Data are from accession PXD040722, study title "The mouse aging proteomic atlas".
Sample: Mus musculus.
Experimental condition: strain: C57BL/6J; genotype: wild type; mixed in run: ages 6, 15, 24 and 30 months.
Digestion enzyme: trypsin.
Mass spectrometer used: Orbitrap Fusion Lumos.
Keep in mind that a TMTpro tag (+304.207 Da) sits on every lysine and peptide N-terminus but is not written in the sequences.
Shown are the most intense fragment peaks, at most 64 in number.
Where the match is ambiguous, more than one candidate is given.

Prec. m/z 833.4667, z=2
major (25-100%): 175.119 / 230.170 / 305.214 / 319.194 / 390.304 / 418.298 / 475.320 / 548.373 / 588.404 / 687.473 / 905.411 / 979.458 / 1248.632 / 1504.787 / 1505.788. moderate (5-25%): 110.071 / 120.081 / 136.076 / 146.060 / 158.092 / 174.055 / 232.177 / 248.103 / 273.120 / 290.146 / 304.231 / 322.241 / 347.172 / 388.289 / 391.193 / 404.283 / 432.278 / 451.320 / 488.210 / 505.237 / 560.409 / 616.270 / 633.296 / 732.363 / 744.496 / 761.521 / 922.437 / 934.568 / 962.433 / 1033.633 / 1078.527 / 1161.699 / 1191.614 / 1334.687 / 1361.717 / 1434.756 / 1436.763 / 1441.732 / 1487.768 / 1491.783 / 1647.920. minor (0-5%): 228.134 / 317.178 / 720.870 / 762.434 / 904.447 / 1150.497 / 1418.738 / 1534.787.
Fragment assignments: y1 +R (175.12), y2 +D (290.15), y3 +T (391.19), y4 +N (505.24), y5 +Q (633.30), y6 +V (732.36), y7 +W[+3.9949] (922.44), y8 +G (979.46), y9 +V (1078.53), y10 +L (1191.61), y11 +G (1248.63), b1 +L (418.30), b2 +G (475.32), b3 +L (588.40), b4 +V (687.47), b5 +G (744.50), b6 +W[+3.9949] (934.57), b7 +V (1033.63), b8 +Q (1161.70), y1-NH3 (158.09), y2-NH3 (273.12), y4-NH3 (488.21), y5-NH3 (616.27), y7-NH3 (905.41), y8-NH3 (962.43), a1 (390.30), a3 (560.41), int. VQ (228.13), int. GW[+3.9949] (248.10), int. VGW[+3.9949] (347.17), cleaved tag (305.21)
Leading candidate: LGLVGW[+3.9949]VQNTDR, 90%
Mods: oxidation to kynurenine on W6; Molecular formula: C67[13C]7H121N19[15N]2O22; Theoretical neutral mass: 1664.9171 Da; Mass error: +1.1 ppm; Bond coverage: 11 of 11; Protein: Acylphosphatase-1 (Acyp1, P56376); Residues: 34-45; Measured neutral mass: 1664.919 Da